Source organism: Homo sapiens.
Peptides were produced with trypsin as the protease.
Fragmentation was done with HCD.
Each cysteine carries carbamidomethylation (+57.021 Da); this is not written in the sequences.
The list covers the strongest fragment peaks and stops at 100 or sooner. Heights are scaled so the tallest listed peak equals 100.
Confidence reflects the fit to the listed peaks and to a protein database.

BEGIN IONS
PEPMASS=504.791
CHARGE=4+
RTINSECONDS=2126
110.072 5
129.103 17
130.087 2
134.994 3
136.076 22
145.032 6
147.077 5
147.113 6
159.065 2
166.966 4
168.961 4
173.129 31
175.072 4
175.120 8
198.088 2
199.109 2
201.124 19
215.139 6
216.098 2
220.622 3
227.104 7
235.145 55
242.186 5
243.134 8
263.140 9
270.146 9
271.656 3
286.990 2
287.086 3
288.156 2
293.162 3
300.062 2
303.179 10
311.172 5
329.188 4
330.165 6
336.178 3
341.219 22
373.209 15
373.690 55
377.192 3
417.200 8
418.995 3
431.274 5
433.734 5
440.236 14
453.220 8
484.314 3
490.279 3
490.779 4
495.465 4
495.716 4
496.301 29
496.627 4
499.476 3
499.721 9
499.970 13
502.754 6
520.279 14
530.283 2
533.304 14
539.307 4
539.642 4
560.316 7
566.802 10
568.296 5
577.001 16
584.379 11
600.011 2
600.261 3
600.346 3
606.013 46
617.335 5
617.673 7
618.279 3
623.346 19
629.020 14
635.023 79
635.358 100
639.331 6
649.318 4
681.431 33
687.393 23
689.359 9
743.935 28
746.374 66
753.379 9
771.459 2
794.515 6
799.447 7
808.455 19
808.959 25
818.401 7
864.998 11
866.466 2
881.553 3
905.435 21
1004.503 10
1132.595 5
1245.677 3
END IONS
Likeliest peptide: ISSLEIKLKVSEEEKQR
ID confidence: very high, 99%
Formula: C87H154N24O30
Share of listed intensity explained: 49%
Protein: Coiled-coil domain-containing protein 91 (CCDC91, Q7Z6B0)
Position in protein: 138-154
Organism: Homo sapiens
Observed mass: 2015.135 Da
Order not fixed by the main ion series: none
Fragment assignments: 173.129 -> a2; 175.120 -> y1; 201.124 -> b2; 270.146 -> b3-H2O; 271.656 -> y4-H2O++; 288.156 -> b3; 303.179 -> y2; 330.165 -> internal SLE; 336.178 -> y5-H2O++; 417.200 -> internal SSLE; 431.274 -> y3; 453.220 -> y7++; 484.314 -> internal LEIK; 502.754 -> y8++; 530.283 -> b5; 539.307 -> y13+++; 539.642 -> y13+++ isotope; 560.316 -> y4; 566.802 -> y9++; 577.001 -> y14+++; 606.013 -> y15+++; 623.346 -> y10++; 635.023 -> y16+++; 635.358 -> y16+++ isotope; 687.393 -> y11++; 689.359 -> y5; 743.935 -> y12++; 771.459 -> b7; 799.447 -> y13-H2O++; 808.455 -> y13++; 808.959 -> y13++ isotope; 818.401 -> y6; 864.998 -> y14++; 905.435 -> y7; 1004.503 -> y8; 1132.595 -> y9; 1245.677 -> y10